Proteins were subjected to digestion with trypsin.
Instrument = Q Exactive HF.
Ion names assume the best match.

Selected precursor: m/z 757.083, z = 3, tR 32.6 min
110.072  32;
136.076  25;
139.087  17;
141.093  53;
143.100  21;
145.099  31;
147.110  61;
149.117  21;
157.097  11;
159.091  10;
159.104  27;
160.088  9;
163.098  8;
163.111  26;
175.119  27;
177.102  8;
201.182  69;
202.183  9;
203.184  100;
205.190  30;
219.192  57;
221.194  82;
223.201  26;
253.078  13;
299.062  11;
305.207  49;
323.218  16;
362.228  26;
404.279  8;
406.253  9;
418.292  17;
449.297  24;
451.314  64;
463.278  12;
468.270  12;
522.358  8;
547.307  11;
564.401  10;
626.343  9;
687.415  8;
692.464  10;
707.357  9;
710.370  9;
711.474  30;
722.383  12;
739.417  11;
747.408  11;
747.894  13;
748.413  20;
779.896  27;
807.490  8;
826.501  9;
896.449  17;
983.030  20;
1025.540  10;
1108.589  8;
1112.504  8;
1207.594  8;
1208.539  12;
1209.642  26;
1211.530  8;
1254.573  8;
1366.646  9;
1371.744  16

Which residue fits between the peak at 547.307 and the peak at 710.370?
Observed 163.063, residue mass 163.063, matched to tyrosine (Y).

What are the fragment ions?
451.314 (y1); 564.401 (y2); 711.474 (y3); 826.501 (y4); 687.415 (y6++); 362.228 (b1); 547.307 (b3); 710.370 (b4); 896.449 (b6); 722.383 (b8++); 779.896 (b9++); 136.076 (imm(Y))

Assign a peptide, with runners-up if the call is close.
(+304.21)-GGQYADK(+304.21)DN(+0.98)FLK(+304.21)
How sure: 0.90